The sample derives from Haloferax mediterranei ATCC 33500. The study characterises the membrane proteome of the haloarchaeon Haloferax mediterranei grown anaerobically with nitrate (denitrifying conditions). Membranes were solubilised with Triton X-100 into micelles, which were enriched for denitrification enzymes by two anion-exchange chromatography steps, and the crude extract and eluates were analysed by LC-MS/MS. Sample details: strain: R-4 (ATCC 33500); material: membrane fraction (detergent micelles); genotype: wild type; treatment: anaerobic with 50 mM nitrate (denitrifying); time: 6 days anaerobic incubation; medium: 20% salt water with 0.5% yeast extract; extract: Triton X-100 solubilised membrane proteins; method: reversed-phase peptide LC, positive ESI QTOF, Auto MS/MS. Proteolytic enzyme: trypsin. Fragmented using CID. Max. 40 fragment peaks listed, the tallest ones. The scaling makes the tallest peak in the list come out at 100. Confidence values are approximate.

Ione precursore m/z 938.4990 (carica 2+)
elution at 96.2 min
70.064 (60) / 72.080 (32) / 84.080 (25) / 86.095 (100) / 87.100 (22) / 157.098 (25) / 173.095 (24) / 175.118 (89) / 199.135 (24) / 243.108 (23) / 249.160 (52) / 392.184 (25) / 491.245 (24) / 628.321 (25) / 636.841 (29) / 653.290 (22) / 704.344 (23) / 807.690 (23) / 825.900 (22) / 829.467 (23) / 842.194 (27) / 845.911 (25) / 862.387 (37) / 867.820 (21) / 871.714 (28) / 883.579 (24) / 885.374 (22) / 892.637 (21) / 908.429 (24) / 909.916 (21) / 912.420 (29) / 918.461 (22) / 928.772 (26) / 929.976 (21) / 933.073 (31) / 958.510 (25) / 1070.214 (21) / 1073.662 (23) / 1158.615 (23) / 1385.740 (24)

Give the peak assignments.
72.080: imm V, 86.095: imm L/I, 87.100: imm L/I isotope, 175.118: y1, 249.160: a2, 392.184: b3, 491.245: b4, 628.321: y10-NH3^2+, 636.841: y10^2+, 829.467: y6, 929.976: prec-NH3^2+, 958.510: y7, 1158.615: y9, 1385.740: y11

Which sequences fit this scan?
IYDVLNSLEQYHLIR
Probability correct: 99%

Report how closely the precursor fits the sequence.
By calculation the m/z is 938.5018, which means an error of -3.0 ppm.